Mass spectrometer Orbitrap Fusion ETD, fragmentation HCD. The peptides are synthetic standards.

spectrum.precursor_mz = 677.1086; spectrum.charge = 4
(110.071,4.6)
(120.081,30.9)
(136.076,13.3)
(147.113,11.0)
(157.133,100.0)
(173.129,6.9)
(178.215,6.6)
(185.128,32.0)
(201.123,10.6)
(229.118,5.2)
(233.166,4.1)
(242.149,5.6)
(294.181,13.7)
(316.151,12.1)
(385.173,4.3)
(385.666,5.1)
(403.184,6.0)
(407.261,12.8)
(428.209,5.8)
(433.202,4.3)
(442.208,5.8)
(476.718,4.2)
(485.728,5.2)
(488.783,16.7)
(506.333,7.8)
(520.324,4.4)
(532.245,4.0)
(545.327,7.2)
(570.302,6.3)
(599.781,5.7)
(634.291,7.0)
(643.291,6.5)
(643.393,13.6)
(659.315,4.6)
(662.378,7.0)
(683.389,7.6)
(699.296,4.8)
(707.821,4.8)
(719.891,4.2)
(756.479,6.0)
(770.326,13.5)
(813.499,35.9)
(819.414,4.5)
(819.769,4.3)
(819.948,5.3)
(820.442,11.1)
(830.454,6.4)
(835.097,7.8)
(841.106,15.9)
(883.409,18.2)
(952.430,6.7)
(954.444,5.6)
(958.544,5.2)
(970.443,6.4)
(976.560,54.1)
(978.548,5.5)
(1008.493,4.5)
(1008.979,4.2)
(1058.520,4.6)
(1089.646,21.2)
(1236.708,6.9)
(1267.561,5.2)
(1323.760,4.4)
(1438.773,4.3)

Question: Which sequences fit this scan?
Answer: {"ALGTAAHNM(ox)AISLDSFLYGLHVLFK": "99%"}

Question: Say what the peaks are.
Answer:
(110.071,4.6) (imm H)
(120.081,30.9) (imm F)
(136.076,13.3) (imm Y)
(147.113,11.0) (y1)
(157.133,100.0) (a2)
(173.129,6.9) (internal IS-CO)
(178.215,6.6) (?)
(185.128,32.0) (b2)
(201.123,10.6) (internal IS)
(229.118,5.2) (internal LD)
(233.166,4.1) (?)
(242.149,5.6) (b3)
(294.181,13.7) (y2)
(316.151,12.1) (internal SLD)
(385.173,4.3) (?)
(385.666,5.1) (?)
(403.184,6.0) (internal SLDS)
(407.261,12.8) (y3)
(428.209,5.8) (?)
(433.202,4.3) (b9-H2O++)
(442.208,5.8) (b9++)
(476.718,4.2) (?)
(485.728,5.2) (?)
(488.783,16.7) (y8++)
(506.333,7.8) (y4)
(520.324,4.4) (?)
(532.245,4.0) (?)
(545.327,7.2) (y9++)
(570.302,6.3) (?)
(599.781,5.7) (?)
(634.291,7.0) (?)
(643.291,6.5) (?)
(643.393,13.6) (y5)
(659.315,4.6) (?)
(662.378,7.0) (y11++)
(683.389,7.6) (?)
(699.296,4.8) (?)
(707.821,4.8) (?)
(719.891,4.2) (y12++)
(756.479,6.0) (y6)
(770.326,13.5) (?)
(813.499,35.9) (y7)
(819.414,4.5) (b9-CH4SO)
(819.769,4.3) (?)
(819.948,5.3) (y14++)
(820.442,11.1) (?)
(830.454,6.4) (?)
(835.097,7.8) (?)
(841.106,15.9) (y23+++)
(883.409,18.2) (b9)
(952.430,6.7) (?)
(954.444,5.6) (b10)
(958.544,5.2) (?)
(970.443,6.4) (?)
(976.560,54.1) (y8)
(978.548,5.5) (?)
(1008.493,4.5) (?)
(1008.979,4.2) (?)
(1058.520,4.6) (?)
(1089.646,21.2) (y9)
(1236.708,6.9) (y10)
(1267.561,5.2) (?)
(1323.760,4.4) (?)
(1438.773,4.3) (y12)

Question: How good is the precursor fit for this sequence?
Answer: +0.2 ppm, based on a calculated m/z of 677.1084.